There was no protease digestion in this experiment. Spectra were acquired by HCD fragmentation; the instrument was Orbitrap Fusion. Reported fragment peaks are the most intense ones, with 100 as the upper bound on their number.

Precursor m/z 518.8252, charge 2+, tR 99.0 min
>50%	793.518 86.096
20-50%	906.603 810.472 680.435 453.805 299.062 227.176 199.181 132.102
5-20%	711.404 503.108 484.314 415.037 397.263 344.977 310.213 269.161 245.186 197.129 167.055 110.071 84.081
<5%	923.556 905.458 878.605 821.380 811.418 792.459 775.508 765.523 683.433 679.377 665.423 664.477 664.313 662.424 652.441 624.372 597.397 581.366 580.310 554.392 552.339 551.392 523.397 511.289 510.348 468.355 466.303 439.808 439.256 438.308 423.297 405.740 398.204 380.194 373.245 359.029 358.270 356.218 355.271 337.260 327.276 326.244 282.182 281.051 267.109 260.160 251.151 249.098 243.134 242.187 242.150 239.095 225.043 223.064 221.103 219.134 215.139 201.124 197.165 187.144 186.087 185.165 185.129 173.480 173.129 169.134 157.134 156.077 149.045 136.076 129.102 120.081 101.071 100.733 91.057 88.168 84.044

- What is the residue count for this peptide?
  The peptide has 9 residues.

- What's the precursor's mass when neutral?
  Neutral mass = 2 × (m/z − 1.00728) = 1035.636 Da.

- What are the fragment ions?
  132.10: y(1) +L, 269.16: y(2) +H, 398.20: y(3) +E, 511.29: y(4) +L, 624.37: y(5) +L, 711.40: y(6) +S, 810.47: y(7) +V, 405.74: y(7)^2, 923.56: y(8) +L, 227.18: b(2) +LL, 326.24: b(3) +V, 251.15: y(2)-H2O, 380.19: y(3)-H2O, 792.46: y(7)-H2O, 199.18: a(2), 356.22: internal-LLE, 84.04: imm(E-H2O), 86.10: imm(L/I), 110.07: imm(H)

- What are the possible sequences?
  LLVSLLEHL
Assignment confidence: 99%
Likely also present: KLLEPVLLL (2+), giving 242.19: b(2), 245.19: y(2), 355.27: b(3), 358.27: y(3), 484.31: b(4), 554.39: y(5), 581.37: b(5), 680.44: b(6), 683.43: y(6), 793.52: b(7), 906.60: b(8)